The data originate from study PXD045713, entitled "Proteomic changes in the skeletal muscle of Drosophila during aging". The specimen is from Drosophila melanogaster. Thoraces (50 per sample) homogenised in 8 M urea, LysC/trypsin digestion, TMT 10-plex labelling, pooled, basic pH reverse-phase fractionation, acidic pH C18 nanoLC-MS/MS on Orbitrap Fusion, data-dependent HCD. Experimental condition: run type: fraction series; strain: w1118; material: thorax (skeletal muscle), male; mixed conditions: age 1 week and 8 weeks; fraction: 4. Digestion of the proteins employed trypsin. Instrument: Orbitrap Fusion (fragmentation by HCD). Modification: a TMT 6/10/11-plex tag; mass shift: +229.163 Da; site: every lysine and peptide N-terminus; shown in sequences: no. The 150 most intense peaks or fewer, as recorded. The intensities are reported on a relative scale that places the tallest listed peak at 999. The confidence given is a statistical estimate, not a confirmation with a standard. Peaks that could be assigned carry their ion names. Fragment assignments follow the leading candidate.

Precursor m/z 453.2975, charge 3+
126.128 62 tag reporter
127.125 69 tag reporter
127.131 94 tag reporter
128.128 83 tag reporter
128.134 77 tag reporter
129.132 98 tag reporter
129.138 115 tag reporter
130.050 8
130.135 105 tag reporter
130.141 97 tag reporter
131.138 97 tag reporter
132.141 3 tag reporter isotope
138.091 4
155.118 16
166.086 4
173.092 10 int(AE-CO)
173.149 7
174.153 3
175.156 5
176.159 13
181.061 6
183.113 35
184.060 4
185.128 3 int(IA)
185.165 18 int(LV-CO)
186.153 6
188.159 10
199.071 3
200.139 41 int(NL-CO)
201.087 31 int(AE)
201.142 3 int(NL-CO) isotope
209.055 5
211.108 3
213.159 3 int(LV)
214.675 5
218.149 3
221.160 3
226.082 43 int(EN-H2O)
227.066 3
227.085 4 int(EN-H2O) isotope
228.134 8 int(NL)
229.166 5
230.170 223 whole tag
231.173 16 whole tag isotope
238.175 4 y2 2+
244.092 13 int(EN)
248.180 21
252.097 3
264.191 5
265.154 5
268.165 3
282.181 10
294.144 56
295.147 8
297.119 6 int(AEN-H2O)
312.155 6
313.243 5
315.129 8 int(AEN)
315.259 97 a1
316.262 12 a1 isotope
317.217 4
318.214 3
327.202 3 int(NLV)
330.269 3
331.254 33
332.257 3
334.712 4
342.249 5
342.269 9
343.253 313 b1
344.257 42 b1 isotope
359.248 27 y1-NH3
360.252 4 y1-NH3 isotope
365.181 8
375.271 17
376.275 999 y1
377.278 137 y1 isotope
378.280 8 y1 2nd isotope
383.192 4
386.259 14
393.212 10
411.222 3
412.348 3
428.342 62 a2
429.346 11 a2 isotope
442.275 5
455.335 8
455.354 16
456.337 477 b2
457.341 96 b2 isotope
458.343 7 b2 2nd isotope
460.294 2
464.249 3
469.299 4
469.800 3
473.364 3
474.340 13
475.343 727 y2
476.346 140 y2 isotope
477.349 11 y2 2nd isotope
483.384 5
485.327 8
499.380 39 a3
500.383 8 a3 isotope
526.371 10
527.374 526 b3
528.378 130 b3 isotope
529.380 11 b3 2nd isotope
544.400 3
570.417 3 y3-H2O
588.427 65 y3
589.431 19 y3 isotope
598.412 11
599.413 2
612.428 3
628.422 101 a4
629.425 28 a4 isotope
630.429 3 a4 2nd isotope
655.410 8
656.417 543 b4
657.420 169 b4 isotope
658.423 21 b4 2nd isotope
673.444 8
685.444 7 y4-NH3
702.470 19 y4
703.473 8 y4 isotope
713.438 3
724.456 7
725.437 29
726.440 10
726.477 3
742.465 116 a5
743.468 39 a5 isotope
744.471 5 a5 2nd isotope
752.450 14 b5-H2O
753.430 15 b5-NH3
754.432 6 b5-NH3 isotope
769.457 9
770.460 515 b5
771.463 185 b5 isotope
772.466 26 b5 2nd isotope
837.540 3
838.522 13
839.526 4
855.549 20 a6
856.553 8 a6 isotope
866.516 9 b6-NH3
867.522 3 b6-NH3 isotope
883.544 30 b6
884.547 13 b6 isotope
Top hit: LIAENLVK
ID confidence: high
Chemical formula: C57[13C]8H114N12[15N]2O16
Calculated monoisotopic mass: 1356.8746 Da
Precursor error: -2.9 ppm
Bonds covered: 7 of 7
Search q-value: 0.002
Protein match: GM14349p (anon-WO0153538.36, Q9VAC1)
Residues: 240-247
Protein's organism: Drosophila melanogaster